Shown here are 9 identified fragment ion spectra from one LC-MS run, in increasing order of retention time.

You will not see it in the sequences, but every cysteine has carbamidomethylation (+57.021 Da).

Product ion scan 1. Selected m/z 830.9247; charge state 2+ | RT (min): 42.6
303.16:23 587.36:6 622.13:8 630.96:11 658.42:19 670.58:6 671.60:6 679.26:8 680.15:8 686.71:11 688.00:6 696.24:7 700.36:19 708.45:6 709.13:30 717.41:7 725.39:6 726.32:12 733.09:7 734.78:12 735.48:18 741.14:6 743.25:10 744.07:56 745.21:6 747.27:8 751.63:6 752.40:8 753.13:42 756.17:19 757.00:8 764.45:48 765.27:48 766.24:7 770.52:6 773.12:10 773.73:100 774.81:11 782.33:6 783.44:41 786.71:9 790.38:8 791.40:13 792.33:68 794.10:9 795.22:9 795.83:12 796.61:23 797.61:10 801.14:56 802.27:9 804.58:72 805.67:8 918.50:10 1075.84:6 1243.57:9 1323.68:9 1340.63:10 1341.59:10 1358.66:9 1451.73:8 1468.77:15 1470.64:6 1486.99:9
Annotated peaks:
303.16: y2
587.36: b5
630.96: y10++
658.42: y5
709.13: y11++
725.39: b6-H2O
726.32: b6-NH3
743.25: b6
744.07: b12++
764.45: y12-H2O++
770.52: y6-NH3
773.73: y12++
918.50: y7
1243.57: y10-NH3
1340.63: b11-H2O
1358.66: b11
1468.77: b12-H2O
Proposed sequence: DERGERMEIIEKR
Estimated confidence: 0.99
Next best: none
Mods: none; Precursor mass error: -0.8 ppm; Share of listed intensity explained: 35%; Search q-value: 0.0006; Order not shown by the fragments: G4-E5, M7-E8, I9-E11

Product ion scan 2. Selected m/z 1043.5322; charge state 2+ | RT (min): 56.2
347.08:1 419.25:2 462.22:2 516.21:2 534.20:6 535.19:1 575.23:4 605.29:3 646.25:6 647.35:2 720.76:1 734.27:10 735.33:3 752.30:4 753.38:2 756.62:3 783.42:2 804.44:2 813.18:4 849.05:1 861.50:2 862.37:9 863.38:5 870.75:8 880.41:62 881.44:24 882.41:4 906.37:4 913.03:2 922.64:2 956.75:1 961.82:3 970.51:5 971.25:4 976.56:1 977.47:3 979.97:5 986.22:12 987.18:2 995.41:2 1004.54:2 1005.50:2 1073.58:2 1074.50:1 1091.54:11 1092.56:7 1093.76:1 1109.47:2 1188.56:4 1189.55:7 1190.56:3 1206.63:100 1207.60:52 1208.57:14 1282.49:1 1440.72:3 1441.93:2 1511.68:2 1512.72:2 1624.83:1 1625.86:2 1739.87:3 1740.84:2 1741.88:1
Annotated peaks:
462.22: y4
575.23: y5
646.25: y6
647.35: y6 isotope
804.44: b6
862.37: y8-H2O
880.41: y8
881.44: y8 isotope
970.51: b17++
977.47: y9-H2O
986.22: y17++
1004.54: b8
1005.50: b8 isotope
1073.58: b9-H2O
1091.54: b9
1092.56: b9 isotope
1188.56: b10-H2O
1189.55: b10-NH3
1190.56: b10-NH3 isotope
1206.63: b10
1207.60: b10 isotope
1440.72: b12
1511.68: b13
1512.72: b13 isotope
1624.83: b14
1625.86: b14 isotope
1739.87: b15
1740.84: b15 isotope
Proposed sequence: DKIRYQSLSDPHALDAEK
Estimated confidence: 0.99
Next best: none
Mods: none; Precursor mass error: +0.4 ppm; Share of listed intensity explained: 75%; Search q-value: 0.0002; Order not shown by the fragments: K2-Q6, S7-L8, P11-H12, A16-E17

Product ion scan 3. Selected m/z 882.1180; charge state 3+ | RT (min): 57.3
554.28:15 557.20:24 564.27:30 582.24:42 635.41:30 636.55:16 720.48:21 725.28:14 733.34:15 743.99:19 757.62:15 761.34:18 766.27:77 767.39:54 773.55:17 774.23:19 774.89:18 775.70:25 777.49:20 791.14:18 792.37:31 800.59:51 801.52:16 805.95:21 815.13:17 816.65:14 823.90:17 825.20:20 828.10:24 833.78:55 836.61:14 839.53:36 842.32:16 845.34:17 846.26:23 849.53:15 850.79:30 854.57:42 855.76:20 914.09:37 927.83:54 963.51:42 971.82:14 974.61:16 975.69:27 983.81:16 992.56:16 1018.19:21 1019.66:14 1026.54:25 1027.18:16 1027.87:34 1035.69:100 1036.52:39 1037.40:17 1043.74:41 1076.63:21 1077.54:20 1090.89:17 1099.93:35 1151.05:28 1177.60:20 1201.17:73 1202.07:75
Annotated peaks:
557.20: b5-H2O
774.89: y13++
800.59: y7
801.52: y7 isotope
927.83: y16++
963.51: y8
1035.69: y18++
1076.63: y9
1099.93: y19++
1201.17: b21++
Proposed sequence: [+42.0106]-SSETKSEFGTKSAWLYNRTGKPK
Estimated confidence: 0.90
Next best: none
Mods: acetylation on the N-terminus; Precursor mass error: +1.1 ppm; Share of listed intensity explained: 24%; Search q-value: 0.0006; Order not shown by the fragments: S1-T4, S6-E7, F8-T10, K11-W14, N17-K21, P22-K23

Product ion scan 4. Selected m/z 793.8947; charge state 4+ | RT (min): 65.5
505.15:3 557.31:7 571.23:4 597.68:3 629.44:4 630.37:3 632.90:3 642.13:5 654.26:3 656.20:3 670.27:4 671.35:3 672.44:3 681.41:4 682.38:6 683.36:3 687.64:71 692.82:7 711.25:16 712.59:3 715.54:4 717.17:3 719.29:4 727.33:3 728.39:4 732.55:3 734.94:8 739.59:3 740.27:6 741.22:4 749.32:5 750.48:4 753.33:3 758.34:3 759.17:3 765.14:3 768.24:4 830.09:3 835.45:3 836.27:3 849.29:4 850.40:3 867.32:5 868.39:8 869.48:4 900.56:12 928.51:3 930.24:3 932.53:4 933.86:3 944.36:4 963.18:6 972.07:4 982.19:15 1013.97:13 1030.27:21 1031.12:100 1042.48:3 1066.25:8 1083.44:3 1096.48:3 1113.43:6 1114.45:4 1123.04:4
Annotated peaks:
571.23: b5
670.27: b6
687.64: b12++ or y18+++
711.25: y19+++
868.39: y23+++
900.56: y16++
928.51: b8
982.19: y17++
1013.97: y27-H2O+++
1030.27: y18++
1042.48: b9
1066.25: y19++
1113.43: b10
1114.45: b10 isotope
Proposed sequence: DTKILVEENAPYENDSVSEKEGTYKSKV
Estimated confidence: 0.90
Next best: none
Mods: none; Precursor mass error: +1.2 ppm; Share of listed intensity explained: 40%; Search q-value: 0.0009; Order not shown by the fragments: D1-L5, E13-V28

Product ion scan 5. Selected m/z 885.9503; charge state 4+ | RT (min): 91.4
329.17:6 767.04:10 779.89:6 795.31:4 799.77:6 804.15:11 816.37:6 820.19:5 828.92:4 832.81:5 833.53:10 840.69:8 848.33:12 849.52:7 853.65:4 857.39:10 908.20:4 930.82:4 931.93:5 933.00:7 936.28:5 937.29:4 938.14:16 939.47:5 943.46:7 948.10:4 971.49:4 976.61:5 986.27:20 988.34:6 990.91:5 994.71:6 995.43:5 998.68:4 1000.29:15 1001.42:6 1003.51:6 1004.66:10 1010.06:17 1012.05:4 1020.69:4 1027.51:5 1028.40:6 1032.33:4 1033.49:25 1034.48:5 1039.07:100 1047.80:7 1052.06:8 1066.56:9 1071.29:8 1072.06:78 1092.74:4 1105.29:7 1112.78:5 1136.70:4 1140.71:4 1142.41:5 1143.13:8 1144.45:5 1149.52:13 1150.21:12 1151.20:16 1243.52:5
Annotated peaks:
329.17: b3
767.04: y21+++
840.69: y15++
848.33: y8
849.52: y8 isotope
857.39: b8-NH3
976.61: y9
986.27: y18-H2O++ or y26+++
1144.45: b10
1149.52: y21++
1243.52: b11
Proposed sequence: DNVVSAQCNRVPVIDGHLMCISVKFAKTSPTP
Estimated confidence: 0.90
Next best: none
Mods: only the fixed ones; Precursor mass error: +1.0 ppm; Share of listed intensity explained: 16%; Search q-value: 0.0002; Order not shown by the fragments: D1-V3, V4-R10, P12-H17, L18-V23, F25-P32

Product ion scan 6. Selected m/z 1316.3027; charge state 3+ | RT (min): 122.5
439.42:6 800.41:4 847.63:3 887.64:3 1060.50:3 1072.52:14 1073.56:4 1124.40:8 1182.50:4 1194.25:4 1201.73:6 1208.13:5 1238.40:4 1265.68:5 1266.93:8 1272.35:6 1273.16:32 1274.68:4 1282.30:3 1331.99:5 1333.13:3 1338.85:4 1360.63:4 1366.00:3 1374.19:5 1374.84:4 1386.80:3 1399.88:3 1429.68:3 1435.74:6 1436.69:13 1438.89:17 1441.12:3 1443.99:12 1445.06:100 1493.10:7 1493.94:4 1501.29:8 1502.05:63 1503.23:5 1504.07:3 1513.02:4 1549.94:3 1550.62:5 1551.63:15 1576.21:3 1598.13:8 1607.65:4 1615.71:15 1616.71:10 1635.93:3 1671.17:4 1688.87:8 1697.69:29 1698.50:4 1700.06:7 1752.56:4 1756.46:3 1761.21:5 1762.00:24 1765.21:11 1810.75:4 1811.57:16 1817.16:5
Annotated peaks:
847.63: b7
1060.50: b9
1072.52: y10
1073.56: y10 isotope
1201.73: y11
1238.40: y23++
1266.93: y24++
1443.99: y27++
1501.29: y28++
1615.71: y30++
1700.06: b15
1761.21: y32++
1810.75: y33++
Proposed sequence: DLVVQYEVNPEEGLNCGGAYLKLLAEPTHGEMSNSI
Estimated confidence: 0.90
Next best: none
Mods: only the fixed ones; Precursor mass error: +2.5 ppm; Share of listed intensity explained: 16%; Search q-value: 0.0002; Order not shown by the fragments: D1-V3, Q5-Y6, P10-E12, L14-N15, C16-A25, P27-I36

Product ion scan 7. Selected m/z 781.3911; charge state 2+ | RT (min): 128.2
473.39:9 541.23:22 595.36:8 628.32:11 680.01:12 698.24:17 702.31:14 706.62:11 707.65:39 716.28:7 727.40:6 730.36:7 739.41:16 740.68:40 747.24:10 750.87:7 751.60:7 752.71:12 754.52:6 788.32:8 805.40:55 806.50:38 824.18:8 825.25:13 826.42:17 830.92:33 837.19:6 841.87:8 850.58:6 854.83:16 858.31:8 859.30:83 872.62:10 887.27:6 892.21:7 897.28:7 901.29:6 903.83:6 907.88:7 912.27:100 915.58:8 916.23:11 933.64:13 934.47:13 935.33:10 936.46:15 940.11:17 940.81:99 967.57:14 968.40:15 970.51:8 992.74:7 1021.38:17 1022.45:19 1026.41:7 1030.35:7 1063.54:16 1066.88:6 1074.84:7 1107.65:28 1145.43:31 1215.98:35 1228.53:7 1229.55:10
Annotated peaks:
541.23: b5
595.36: y6
628.32: b6
739.41: b7-H2O
805.40: y8
837.19: b8-NH3
934.47: y9
935.33: y9 isotope
967.57: b9
1021.38: y10
1063.54: b11-H2O
1228.53: b12
Proposed sequence: DPTNLSEPIGGFTTL
Estimated confidence: 0.90
Next best: none
Mods: none; Precursor mass error: +0.3 ppm; Share of listed intensity explained: 17%; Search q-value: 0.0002; Order not shown by the fragments: D1-L5, P8-I9, G10-F12, T13-L15

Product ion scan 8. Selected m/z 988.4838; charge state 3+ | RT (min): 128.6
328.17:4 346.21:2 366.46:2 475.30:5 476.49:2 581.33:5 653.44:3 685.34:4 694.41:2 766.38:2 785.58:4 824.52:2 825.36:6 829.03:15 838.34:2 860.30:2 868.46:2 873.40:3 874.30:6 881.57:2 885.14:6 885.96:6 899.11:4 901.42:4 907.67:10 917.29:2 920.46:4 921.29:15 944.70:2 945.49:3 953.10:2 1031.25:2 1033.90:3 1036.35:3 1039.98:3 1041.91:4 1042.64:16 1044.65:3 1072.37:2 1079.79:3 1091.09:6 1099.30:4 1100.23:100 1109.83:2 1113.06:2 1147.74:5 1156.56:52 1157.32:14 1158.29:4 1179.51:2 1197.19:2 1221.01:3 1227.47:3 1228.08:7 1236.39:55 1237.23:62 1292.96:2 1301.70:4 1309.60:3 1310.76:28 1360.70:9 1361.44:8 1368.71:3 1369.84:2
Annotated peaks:
328.17: b3-H2O
346.21: b3
581.33: y5
694.41: y6
766.38: b6
885.14: y16++
907.67: b16++
920.46: y17++
1156.56: y21++
1236.39: y22++
1309.60: y23++
1368.71: y12
1369.84: y12 isotope
Proposed sequence: DETFCIDNEALSSIFANTLKIKSPSY
Estimated confidence: 0.90
Next best: none
Mods: only the fixed ones; Precursor mass error: +0.9 ppm; Share of listed intensity explained: 27%; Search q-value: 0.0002; Order not shown by the fragments: D1-T3, D7-E9, L11-I14, F15-A16, N17-K20, K22-Y26

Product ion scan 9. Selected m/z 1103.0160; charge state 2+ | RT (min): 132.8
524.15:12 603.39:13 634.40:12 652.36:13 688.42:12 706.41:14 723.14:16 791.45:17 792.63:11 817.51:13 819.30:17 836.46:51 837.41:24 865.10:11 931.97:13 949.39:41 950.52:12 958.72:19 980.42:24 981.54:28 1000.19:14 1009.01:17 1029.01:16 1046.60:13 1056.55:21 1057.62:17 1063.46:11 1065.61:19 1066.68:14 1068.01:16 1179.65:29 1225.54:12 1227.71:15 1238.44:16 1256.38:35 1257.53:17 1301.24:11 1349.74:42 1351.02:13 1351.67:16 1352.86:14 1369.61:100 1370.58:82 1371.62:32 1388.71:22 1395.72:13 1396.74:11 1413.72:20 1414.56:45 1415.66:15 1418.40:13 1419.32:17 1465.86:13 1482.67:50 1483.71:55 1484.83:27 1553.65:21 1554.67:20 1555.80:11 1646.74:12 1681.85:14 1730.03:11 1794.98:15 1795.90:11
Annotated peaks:
524.15: y4
652.36: y5
688.42: b6
723.14: y6
817.51: b7
819.30: y7-NH3
836.46: y7
837.41: y7 isotope
949.39: y8
950.52: y8 isotope
980.42: b8
1225.54: y10
1238.44: b10-H2O
1256.38: b10
1257.53: b10 isotope
1351.67: b11-H2O
1352.86: b11-H2O isotope
1369.61: b11
1370.58: b11 isotope
1388.71: y11
1482.67: b12
1483.71: b12 isotope
1553.65: b13
1554.67: b13 isotope
1646.74: y13
1681.85: b14
1794.98: b15
1795.90: b15 isotope
Proposed sequence: DDKTVEEYEFILAQIDNY
Estimated confidence: 0.99
Next best: none
Mods: none; Precursor mass error: +0.6 ppm; Share of listed intensity explained: 54%; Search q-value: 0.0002; Order not shown by the fragments: D1-V5, E9-F10, D16-Y18

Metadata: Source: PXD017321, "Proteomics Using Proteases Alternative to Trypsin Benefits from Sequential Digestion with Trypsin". Sample origin: Schizosaccharomyces pombe OY26. Conditions of this sample: strain: oy26; material: whole cell lysate; extract: in-gel digest with AspN. Digestion was done with Asp-N. Mass spectrometer: LTQ Orbitrap Elite. Fragmentation method: CID. Expect fragment mass errors of up to 0.5 m/z.